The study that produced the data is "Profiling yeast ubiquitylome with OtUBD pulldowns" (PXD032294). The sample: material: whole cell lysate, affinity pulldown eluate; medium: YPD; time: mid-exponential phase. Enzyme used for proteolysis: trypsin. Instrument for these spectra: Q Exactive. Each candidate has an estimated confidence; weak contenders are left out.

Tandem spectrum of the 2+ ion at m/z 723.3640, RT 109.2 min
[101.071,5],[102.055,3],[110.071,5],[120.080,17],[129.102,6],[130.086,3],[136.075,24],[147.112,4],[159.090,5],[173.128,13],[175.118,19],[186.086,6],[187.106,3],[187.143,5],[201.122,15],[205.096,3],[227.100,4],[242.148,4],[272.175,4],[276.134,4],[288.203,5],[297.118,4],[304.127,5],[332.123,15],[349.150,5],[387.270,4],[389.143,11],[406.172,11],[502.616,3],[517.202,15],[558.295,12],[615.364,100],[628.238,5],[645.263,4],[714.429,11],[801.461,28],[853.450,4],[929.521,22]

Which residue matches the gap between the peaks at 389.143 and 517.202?
The peaks are 128.059 apart, matching glutamine (Q) with residue mass 128.059.

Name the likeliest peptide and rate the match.
(pyro)-QGYGQQSVPMVIR
Confidence in the match: high

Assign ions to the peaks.
immonium Q 101.071 | immonium Y 136.075 | y1 175.118 | int. GQ 186.086 | int. SV 187.106 | y2 288.203 | a3 304.127 | b3 332.123 | int. YGQ 349.150 | y3 387.270 | b4 389.143 | int. GYGQ 406.172 | b5 517.202 | y5 615.364 | b6-NH3 628.238 | b6 645.263 | y6 714.429 | y7 801.461 | y8 929.521

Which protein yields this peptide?
Protein GMH1 (GMH1, P36125), residues 31 to 43.

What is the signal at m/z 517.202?
The peak at m/z 517.202 is assigned to b5, which represents the first 5 residues (QGYGQ), charge 1+.

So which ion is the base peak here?
The ion observed at m/z 615.364 is y5. It represents the last 5 residues (PMVIR), charge 1+.

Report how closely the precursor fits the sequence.
The computed m/z is 723.3639; the error is therefore +0.1 ppm.